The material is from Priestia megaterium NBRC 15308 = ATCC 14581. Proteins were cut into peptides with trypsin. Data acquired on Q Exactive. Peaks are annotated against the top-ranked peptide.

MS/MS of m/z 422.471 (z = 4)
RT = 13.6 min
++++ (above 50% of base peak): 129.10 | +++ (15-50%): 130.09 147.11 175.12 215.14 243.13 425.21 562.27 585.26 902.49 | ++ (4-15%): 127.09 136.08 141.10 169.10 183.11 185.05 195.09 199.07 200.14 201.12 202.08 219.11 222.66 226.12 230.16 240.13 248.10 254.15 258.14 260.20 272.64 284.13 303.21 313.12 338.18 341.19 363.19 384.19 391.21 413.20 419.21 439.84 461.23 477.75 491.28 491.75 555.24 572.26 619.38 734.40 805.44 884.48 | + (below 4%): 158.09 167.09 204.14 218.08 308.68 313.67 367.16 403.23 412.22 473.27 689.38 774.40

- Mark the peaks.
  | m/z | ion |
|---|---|
| 129.10 | y1-H2O+ |
| 130.09 | y1-NH3+ |
| 147.11 | y1+ |
| 215.14 | a2+ |
| 243.13 | b2+ |
| 258.14 | y2-H2O+ |
| 284.13 | int(PAD) |
| 363.19 | y3+ |
| 403.23 | y7++ |
| 473.27 | y4-H2O+ |
| 491.28 | y4+ |
| 555.24 | b5-NH3+ |
| 572.26 | b5+ |
| 619.38 | y5+ |
| 734.40 | y6+ |
| 805.44 | y7+ |
| 884.48 | y8-H2O+ |
| 902.49 | y8+ |

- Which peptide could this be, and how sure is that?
  LESNQVNPADKKSEK - secure